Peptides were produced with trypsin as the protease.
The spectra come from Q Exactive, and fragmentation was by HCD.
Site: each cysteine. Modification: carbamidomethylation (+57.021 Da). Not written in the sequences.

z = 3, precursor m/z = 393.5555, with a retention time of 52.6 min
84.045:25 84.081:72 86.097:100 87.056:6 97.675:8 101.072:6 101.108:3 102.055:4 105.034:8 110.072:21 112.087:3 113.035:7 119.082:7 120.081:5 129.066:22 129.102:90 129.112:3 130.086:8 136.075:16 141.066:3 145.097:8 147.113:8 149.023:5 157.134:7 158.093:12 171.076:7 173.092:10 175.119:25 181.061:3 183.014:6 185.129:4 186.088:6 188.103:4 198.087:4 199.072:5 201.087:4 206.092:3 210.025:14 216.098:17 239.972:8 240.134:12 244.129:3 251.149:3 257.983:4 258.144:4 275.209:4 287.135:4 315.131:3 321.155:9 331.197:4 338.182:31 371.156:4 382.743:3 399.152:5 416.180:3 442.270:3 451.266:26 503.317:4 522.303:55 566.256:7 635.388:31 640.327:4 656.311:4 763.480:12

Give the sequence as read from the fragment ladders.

Converting the precursor at m/z 393.5555 (3+) to neutral mass gives 1177.645 Da.

y ladder, read from the C-terminal end, beginning with water plus a proton (19.018):
y1 175.119: +156.101 = R
y2 338.182: +163.063 = Y
y3 451.266: +113.084 = L/I
y4 522.303: +71.037 = A
y5 635.388: +113.085 = L/I
y6 763.480: +128.092 = K
Difference between MH+ and the last y ion: 415.17 = an unassigned stretch

Take a proton (1.007) as the start and read the b series from the N-terminus:
b2 216.098: +215.091 = a gap (could be N + T, or Q + S, in either order)
b3 287.135: +71.037 = A
b4 416.180: +129.045 = E

Result: [215.091 Da]AEKLALYR, incomplete where a mass is shown. Read L as L or I.

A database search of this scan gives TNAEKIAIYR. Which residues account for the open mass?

215.091 Da is TN, whose residues add up to 215.091.
Peptide mass: 1177.646 Da (calculated).

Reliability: very strong
Peak identities:
  86.097 immonium L/I
  84.081 immonium K-NH3
  522.303 y4+
  635.388 y5+
  338.182 y2+
  451.266 y3+
  84.045 immonium E-H2O
  175.119 y1+
  216.098 b2+
  136.075 immonium Y
  240.134 int(EK-H2O)
  158.093 y1-NH3+
  763.480 y6+
  173.092 int(AE-CO)
  321.155 y2-NH3+
  157.134 int(IA-CO)
  186.088 int(NA)
  87.056 immonium N
  199.072 b2-NH3+
  399.152 b4-NH3+
  287.135 b3+
  102.055 immonium E
  258.144 int(EK)
  201.087 int(AE)
  185.129 int(IA)
  198.087 b2-H2O+
  188.103 a2+
  640.327 b6-NH3+
  315.131 int(NAE)
  129.112 immonium R
  112.087 immonium R-NH3
  416.180 b4+
  101.108 immonium K